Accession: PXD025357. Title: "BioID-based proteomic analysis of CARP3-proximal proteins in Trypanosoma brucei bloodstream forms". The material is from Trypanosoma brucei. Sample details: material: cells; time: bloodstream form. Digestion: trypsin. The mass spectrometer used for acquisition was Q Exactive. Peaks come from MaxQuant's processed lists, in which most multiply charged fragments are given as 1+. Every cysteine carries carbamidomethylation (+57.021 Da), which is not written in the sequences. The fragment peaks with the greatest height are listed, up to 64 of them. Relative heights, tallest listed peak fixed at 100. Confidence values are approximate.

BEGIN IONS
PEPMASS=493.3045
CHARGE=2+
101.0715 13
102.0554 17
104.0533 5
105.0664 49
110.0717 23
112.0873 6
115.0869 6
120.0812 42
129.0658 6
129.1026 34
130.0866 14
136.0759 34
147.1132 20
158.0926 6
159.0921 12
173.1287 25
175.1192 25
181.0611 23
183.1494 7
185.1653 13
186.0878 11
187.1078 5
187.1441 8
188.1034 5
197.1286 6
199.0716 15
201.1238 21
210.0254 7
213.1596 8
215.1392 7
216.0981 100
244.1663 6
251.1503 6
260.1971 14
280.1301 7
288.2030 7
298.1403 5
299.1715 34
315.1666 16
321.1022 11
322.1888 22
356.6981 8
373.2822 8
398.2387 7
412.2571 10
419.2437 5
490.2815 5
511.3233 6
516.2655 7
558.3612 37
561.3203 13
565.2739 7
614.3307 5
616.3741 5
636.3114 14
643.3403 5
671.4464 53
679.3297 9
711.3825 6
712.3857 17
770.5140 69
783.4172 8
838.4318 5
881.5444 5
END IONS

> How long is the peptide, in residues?
It contains 9 residues.

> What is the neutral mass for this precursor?
First m/z − 1.00728, then × 2: 984.594 Da.

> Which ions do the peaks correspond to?
m/z 101.0715: imm Q
m/z 129.1026: y1-18
m/z 130.0866: y1-17
m/z 147.1132: y1
m/z 188.1034: a2
m/z 199.0716: b2-17
m/z 216.0981: b2
m/z 260.1971: y2
m/z 298.1403: b3-17
m/z 299.1715: internal-IGQ
m/z 315.1666: b3
m/z 373.2822: y3
m/z 398.2387: internal-QVIG
m/z 412.2571: internal-IGQI
m/z 558.3612: y5
m/z 671.4464: y6
m/z 770.5140: y7
m/z 881.5444: y8-17

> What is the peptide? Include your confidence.
SQVIGQILK (0.99)

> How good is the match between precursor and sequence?
That is an error of -2.4 ppm, since the calculated m/z is 493.3057.